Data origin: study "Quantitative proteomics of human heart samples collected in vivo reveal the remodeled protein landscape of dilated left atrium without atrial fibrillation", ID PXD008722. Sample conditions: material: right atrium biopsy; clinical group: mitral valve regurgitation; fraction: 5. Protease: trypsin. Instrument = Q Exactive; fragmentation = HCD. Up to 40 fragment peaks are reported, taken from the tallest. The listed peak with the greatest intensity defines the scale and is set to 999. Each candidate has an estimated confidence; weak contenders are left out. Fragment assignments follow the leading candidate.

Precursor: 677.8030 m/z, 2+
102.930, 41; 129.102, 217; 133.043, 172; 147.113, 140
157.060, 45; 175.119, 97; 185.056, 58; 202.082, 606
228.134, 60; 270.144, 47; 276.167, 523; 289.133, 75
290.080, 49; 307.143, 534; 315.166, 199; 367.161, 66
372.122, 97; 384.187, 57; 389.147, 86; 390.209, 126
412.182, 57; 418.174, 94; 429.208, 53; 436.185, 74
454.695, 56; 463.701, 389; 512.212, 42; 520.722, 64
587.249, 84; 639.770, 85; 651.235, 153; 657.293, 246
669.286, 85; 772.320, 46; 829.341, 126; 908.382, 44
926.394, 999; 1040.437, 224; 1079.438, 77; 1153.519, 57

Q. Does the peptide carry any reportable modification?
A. Modifications to report: none.

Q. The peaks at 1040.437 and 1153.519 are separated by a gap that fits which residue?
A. The difference is 113.082, which corresponds to leucine or isoleucine (L/I), residue mass 113.084.

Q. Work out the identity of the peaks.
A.
175.119,y1 +R
276.167,y2 +T
657.293,y5 +HED
772.320,y6 +D
829.341,y7 +G
926.394,y8 +P
463.701,y8++
1040.437,y9 +N
520.722,y9++
1153.519,y10 +L
202.082,b2 +SN
315.166,b3 +L
429.208,b4 +N
1079.438,b10
908.382,y8-H2O
454.695,y8-H2O++
512.212,y9-NH3++
185.056,b2-NH3
412.182,b4-NH3
669.286,precursor-NH3++
228.134,int NL
651.235,int PGDHED

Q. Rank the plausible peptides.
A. SNLNPGDHEDTR 99%

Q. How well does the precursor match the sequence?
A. The theoretical value, m/z 677.8027, yields a relative error of +0.4 ppm.

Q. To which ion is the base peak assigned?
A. m/z 926.394 = y8; the last 8 residues (PGDHEDTR), charge 1+.